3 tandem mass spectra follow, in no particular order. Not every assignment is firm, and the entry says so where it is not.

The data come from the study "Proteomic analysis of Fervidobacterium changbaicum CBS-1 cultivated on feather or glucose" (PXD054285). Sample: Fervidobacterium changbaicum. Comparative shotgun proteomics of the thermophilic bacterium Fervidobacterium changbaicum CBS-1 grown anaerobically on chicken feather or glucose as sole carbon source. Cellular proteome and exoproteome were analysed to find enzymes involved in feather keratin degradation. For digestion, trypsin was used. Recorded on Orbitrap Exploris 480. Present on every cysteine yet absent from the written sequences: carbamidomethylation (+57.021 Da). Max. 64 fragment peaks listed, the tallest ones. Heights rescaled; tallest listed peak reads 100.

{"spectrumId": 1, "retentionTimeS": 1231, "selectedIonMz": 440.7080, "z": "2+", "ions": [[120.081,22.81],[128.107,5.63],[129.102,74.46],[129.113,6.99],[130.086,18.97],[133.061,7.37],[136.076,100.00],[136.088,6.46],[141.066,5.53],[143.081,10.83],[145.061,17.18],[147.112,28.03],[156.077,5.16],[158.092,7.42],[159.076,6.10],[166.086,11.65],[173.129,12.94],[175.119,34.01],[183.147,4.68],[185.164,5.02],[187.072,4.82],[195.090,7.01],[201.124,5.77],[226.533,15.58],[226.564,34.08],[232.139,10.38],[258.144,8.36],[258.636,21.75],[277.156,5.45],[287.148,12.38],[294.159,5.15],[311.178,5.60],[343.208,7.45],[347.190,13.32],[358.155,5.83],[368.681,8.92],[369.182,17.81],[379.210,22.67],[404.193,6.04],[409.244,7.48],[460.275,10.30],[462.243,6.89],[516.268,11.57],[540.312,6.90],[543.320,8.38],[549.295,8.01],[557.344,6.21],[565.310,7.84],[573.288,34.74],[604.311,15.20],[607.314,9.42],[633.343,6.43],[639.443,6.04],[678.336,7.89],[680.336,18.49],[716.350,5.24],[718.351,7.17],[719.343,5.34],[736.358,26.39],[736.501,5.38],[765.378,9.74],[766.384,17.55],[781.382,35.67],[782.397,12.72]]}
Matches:
- SGEM(ox)LAEK	99%
What each peak is: 129.102 (y1-H2O); 130.086 (y1-NH3); 145.061 (b2); 147.112 (y1); 258.144 (y2-H2O); 347.190 (y3); 368.681 (y6 2+); 460.275 (y4); 607.314 (y5); 718.351 (y6-H2O); 736.358 (y6)

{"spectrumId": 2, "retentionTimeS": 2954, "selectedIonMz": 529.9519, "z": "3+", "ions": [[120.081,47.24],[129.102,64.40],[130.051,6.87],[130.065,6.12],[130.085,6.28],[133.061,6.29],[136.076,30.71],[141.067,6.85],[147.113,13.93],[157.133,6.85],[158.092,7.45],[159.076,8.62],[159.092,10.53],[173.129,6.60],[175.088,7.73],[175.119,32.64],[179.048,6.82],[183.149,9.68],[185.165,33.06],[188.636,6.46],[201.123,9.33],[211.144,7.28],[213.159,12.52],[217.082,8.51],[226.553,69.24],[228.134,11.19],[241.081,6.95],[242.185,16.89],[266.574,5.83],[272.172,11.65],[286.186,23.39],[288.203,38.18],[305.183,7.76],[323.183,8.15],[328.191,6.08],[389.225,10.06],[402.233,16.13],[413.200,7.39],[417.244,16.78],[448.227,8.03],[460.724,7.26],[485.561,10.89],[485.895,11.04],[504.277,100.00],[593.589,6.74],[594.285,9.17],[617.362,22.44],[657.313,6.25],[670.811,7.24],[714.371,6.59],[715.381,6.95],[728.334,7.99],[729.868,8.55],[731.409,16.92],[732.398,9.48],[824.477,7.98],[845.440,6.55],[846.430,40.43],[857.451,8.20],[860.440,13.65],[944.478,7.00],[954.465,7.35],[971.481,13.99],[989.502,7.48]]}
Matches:
- LKM(ox)PIEENISELR	50%
- LKM(ox)PLEENISELR	50%
Mass alone cannot separate the I and L versions.
What each peak is, assuming the first: 158.092 (y1-NH3); 175.119 (y1); 242.185 (b2); 288.203 (y2); 389.225 (b3); 417.244 (y3); 504.277 (y4); 617.362 (y5); 714.371 (y6-NH3); 731.409 (y6); 857.451 (b7); 860.440 (y7); 954.465 (b8-NH3); 971.481 (b8); 989.502 (y8)

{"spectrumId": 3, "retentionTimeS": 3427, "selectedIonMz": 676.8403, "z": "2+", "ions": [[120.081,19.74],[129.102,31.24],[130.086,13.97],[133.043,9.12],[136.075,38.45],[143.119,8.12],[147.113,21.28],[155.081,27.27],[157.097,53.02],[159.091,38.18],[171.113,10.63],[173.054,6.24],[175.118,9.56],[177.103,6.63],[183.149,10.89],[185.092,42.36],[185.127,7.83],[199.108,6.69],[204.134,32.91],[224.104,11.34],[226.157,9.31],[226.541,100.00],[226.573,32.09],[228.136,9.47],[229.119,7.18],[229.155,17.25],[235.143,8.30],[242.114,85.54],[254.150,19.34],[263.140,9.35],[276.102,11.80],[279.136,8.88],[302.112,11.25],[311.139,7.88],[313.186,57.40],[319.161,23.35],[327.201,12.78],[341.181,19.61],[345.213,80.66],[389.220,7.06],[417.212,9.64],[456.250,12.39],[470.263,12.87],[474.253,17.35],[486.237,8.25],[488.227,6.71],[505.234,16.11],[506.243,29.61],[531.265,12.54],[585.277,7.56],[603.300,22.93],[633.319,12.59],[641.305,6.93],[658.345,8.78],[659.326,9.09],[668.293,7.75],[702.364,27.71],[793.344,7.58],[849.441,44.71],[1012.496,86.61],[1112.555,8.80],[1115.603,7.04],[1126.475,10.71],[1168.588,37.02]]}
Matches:
- SPGVYFVEEPTK	99%
What each peak is: 120.081 (imm(F)); 129.102 (y1-H2O); 130.086 (y1-NH3); 136.075 (imm(Y)); 147.113 (y1); 155.081 (internal PG); 157.097 (a2); 171.113 (internal PT-CO); 185.092 (b2); 199.108 (internal PT); 224.104 (b3-H2O); 229.119 (internal VE); 235.143 (internal VY-CO); 242.114 (b3); 254.150 (internal PGV); 263.140 (internal VY); 311.139 (internal YF); 313.186 (a4); 327.201 (y3-H2O); 341.181 (b4); 345.213 (y3); 417.212 (internal PGVY); 456.250 (y4-H2O); 474.253 (y4); 486.237 (b5-H2O); 603.300 (y5); 633.319 (y11 2+); 702.364 (y6); 849.441 (y7); 1012.496 (y8); 1168.588 (y10)